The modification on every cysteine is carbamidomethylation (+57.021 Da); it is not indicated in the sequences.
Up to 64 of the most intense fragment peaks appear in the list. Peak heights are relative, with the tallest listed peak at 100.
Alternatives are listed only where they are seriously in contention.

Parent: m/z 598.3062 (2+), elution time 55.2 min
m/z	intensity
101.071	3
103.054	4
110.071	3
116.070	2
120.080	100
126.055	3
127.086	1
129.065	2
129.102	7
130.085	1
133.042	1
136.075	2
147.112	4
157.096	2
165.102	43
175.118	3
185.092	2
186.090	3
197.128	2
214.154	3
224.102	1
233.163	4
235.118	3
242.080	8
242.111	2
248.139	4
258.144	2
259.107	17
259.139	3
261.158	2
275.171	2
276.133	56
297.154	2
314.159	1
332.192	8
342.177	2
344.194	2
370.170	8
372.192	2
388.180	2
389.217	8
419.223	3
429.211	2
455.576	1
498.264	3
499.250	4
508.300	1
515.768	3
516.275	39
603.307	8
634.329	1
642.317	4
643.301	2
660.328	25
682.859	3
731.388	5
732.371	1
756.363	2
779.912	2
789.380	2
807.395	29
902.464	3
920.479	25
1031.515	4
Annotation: 101.071 imm. Q | 120.080 imm. F | 129.102 y1-H2O | 130.085 y1-NH3 | 147.112 y1 | 157.096 int(SP-CO) | 185.092 int(SP) | 224.102 int(GSP-H2O) | 233.163 int(LF-CO) | 242.111 int(GSP) | 248.139 a2 | 258.144 y2-NH3 | 259.107 b2-NH3 | 261.158 int(LF) | 275.171 y2 | 276.133 b2 | 332.192 y3 | 370.170 int(PSGQ) | 372.192 b3-NH3 | 389.217 b3 | 419.223 y4 | 498.264 y5-H2O | 499.250 y5-NH3 | 515.768 y10-H2O^2 | 516.275 y5 | 603.307 y6 | 642.317 y7-H2O | 643.301 y7-NH3 | 660.328 y7 | 789.380 y8-H2O | 807.395 y8 | 902.464 y9-H2O | 920.479 y9
Best candidate: FQLFGSPSGQK, 99%
Modified residues: none
Molecular formula: C55H82N14O16
Calculated mass: 1194.6033 Da
Precursor mass error: -4.6 ppm
Intensity explained: 77%
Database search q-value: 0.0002
Precursor neutral mass: 1194.598 Da

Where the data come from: The study covers Mycobacterium tuberculosis and Homo sapiens. Proteins digested by filter-aided sample preparation (FASP) with trypsin; shotgun LC-MS/MS on an Ultimate 3000 nano-LC coupled to a Q Exactive mass spectrometer, data-dependent acquisition. Proteins were digested with trypsin. The peptide ions were fragmented by HCD; the mass spectrometer was Q Exactive.